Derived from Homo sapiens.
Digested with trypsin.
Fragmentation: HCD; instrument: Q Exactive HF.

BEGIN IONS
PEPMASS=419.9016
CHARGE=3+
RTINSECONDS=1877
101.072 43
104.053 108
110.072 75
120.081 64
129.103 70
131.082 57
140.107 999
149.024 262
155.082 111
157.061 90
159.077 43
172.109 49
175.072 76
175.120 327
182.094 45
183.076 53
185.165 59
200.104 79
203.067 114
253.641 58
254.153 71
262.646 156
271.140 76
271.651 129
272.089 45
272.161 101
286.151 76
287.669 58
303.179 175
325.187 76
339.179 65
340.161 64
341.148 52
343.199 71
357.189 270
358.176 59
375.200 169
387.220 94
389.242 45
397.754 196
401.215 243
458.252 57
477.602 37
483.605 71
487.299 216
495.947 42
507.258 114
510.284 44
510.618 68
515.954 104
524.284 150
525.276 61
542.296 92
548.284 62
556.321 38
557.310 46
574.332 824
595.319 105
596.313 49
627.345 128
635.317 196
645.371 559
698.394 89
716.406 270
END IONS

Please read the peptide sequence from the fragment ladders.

With a charge of 3+, the precursor at m/z 419.9016 amounts to 1256.683 Da as a neutral molecule.

y ladder from the C-terminus, baseline water + proton = 19.018:
y1 175.120: +156.102 = R
y2 303.179: +128.059 = Q
y ion 487.299: +184.120 = a gap, perhaps A + L/I
y ion 574.332: +87.033 = S
y ion 645.371: +71.039 = A
y ion 716.406: +71.035 = A
Delta (MH+ - last y): 541.28 = a gap, left open

Beginning at a proton (1.007), read the b ions from the N-terminus:
b2 200.104: +199.097 = a gap, perhaps A + Q
b3 271.140: +71.036 = A
b4 358.176: +87.036 = S
b ion 542.296: +184.120 = a gap, perhaps A + L/I

Together the steps give [199.097]AS[184.120]AAS[184.120]QR, with each open stretch written as its mass.

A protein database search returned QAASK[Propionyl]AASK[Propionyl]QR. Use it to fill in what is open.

199.097 Da is QA, whose residues add up to 199.096.
184.120 Da is K[Propionyl], whose residues add up to 184.121.
184.120 Da is K[Propionyl], whose residues add up to 184.121.
The peptide's calculated mass is 1256.684 Da.

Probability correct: 0.90
Peak identities:
a1	101.072
internal AS-CO	131.082
internal AS	159.077
a2	172.109
y1	175.120
b2-H2O	182.094
b2-NH3	183.076
b2	200.104
internal SK[Propionyl]-H2O	254.153
b5-H2O++	262.646
b3	271.140
b5++	271.651
internal SK[Propionyl]	272.161
y2-NH3	286.151
y4++	287.669
y2	303.179
internal ASK[Propionyl]-H2O	325.187
b4-H2O	340.161
b4-NH3	341.148
internal ASK[Propionyl]	343.199
b4	358.176
y3	487.299
b5-H2O	524.284
b5	542.296
y4-H2O	556.321
y4-NH3	557.310
y4	574.332
b6-H2O	595.319
y5	645.371
y6-H2O	698.394
y6	716.406